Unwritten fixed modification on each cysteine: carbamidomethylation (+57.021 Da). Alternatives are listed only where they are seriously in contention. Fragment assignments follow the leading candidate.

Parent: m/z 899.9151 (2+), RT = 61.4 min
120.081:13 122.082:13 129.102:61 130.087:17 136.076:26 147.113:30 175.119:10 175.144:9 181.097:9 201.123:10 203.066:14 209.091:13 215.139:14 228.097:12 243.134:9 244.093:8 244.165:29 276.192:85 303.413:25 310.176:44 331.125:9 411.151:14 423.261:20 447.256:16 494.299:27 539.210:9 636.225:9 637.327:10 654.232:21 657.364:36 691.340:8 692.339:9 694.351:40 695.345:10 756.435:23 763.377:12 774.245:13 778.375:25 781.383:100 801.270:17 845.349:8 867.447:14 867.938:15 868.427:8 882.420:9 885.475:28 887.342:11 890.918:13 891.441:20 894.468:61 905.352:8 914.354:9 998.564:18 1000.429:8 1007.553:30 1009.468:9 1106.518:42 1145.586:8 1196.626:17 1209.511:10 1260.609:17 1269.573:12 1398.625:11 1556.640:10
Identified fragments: y1 +K 147.113 | y2 +Y 310.176 | y3 +L 423.261 | y4 +A 494.299 | y5 +Y 657.364 | y6 +V 756.435 | y7 +E 885.475 | y8 +L 998.564 | y9 +M[+15.9949] 1145.586 | y10 +D 1260.609 | b2 +[-17.0265]-QP 209.091 | b4 +SD 411.151 | b5 +Q 539.210 | b6 +D 654.232 | b7 +M[+15.9949] 801.270 | b8 +L 914.354 | y1-H2O 129.102 | y1-NH3 130.087 | y7-H2O 867.447 | y10-CH4SO 1196.626 | b6-H2O 636.225 | a2 181.097 | prec-H2O 2+ 890.918 | internal SDQ 331.125 | imm(Y) 136.076
Candidates:
#1 [-17.0265]-QPSDQDM[+15.9949]LEVYALYK, probability 99%
Modifications: cyclisation to pyroglutamate on the N-terminus and oxidation on M7; Molecular formula: C80H119N17O28S; Theoretical neutral mass: 1797.8131 Da; Measured neutral mass: 1797.816 Da; Stretches of unproven order: Q1-P2, S3-D4

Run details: Protease for the digest: trypsin. Fragmentation mode: HCD.